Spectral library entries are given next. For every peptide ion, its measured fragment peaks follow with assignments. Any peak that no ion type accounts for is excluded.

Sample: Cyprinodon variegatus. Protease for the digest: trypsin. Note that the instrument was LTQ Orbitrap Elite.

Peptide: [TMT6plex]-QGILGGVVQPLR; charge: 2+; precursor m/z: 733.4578
• 1465.906 [100%] "parent"
• 230.170 [81%] "tag ion"
• 755.461 [72%] "b6"
• 854.529 [62%] "b7"
• 1108.682 [54%] "y11"
• 175.119 [52%] "y1"
• 415.251 [45%] "b2"
• 528.334 [43%] "b3"
• 368.229 [39%] "y3-NH3"
• 938.578 [38%] "y9"
• 358.229 [37%] "b1"
• 330.234 [33%] "a1"
• 500.340 [29%] "a3"
• 385.256 [27%] "y3"
• 825.494 [23%] "y8"
• 953.597 [23%] "b8"
• 641.417 [18%] "b4"
• 271.177 [16%] "y2-NH3"
• 1081.654 [16%] "b9"
• 1051.655 [13%] "y10"
• 228.134 [13%] "int LGG"
• 698.442 [11%] "b5"
• 327.203 [10%] "int VVQ"
• 101.071 [9%] "Q immonium"
• 158.093 [9%] "y1-NH3"
• 313.187 [7%] "int GGVV"
• 612.384 [7%] "y5"
• 513.317 [7%] "y4"
• 925.601 [6%] "a8"
• 214.119 [6%] "int GGV"
• 496.289 [5%] "y4-NH3"
P(correct): 99%

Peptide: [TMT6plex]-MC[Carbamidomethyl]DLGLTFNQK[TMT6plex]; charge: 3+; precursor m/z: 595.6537
• 636.267 [100%] "b3"
• 806.373 [81%] "b5"
• 120.081 [46%] "F immonium"
• 230.170 [34%] "tag ion"
• 376.276 [32%] "y1"
• 618.377 [28%] "y3"
• 749.352 [26%] "b4"
• 504.334 [19%] "y2"
• 891.461 [15%] "a6"
• 919.456 [11%] "b6"
• 601.349 [11%] "y3-NH3"
• 361.211 [11%] "b1"
• 487.308 [10%] "y2-NH3"
• 765.445 [10%] "y4"
• 1002.492 [10%] "b7-H2O"
• 521.242 [7%] "b2"
• 748.417 [5%] "y4-NH3"
• 778.375 [5%] "a5"
• 721.354 [4%] "a4"
• 143.118 [3%] "int LG-CO"
• 333.216 [3%] "a1"
• 866.490 [3%] "y5"
• 215.139 [2%] "int LT"
• 101.071 [2%] "Q immonium"
• 171.113 [2%] "int LG"
• 486.325 [2%] "y2-H2O"
• 197.128 [2%] "int LT-H2O"
P(correct): 99%